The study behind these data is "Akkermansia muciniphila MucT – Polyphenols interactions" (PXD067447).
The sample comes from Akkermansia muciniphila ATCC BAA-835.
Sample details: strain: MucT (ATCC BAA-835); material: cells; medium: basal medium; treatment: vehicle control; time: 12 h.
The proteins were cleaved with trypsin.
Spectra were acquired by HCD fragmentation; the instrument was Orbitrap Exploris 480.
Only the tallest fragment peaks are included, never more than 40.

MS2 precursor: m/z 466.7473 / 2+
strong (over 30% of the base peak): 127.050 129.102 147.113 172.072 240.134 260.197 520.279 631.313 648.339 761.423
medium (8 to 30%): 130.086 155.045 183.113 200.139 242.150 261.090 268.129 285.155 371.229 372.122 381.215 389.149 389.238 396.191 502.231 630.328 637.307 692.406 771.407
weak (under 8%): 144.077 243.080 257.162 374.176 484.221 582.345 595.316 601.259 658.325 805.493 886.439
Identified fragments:
y(1) +K 147.11
y(2) +L 260.20
y(3) +E 389.24
y(4) +M 520.28
y(5) +Q 648.34
y(6) +I 761.42
y(6)(2+) 381.22
b(2) +GN 172.07
b(3) +I 285.16
y(1)-H2O 129.10
y(1)-NH3 130.09
y(3)-H2O 371.23
y(5)-H2O 630.33
y(5)-NH3 631.31
b(2)-NH3 155.05
b(3)-NH3 268.13
b(4)-NH3 396.19
a(2) 144.08
a(3) 257.16
int(IQ) 242.15
int(ME-H2O) 243.08
int(ME) 261.09
int(MEL) 374.18
int(QME) 389.15
int(IQME) 502.23
Likeliest peptide: GNIQMELK
Est. probability: 99%
Other possibilities: none close
Modified residues: none | Elemental formula: C39H69N11O13S | Calculated mass: 931.4797 Da | Precursor error: +0.4 ppm | Cleavages seen: 6 of 7 | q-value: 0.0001 | Organism: Akkermansia muciniphila | Precursor neutral mass: 931.480 Da | Order not fixed by the main ion series: G1-N2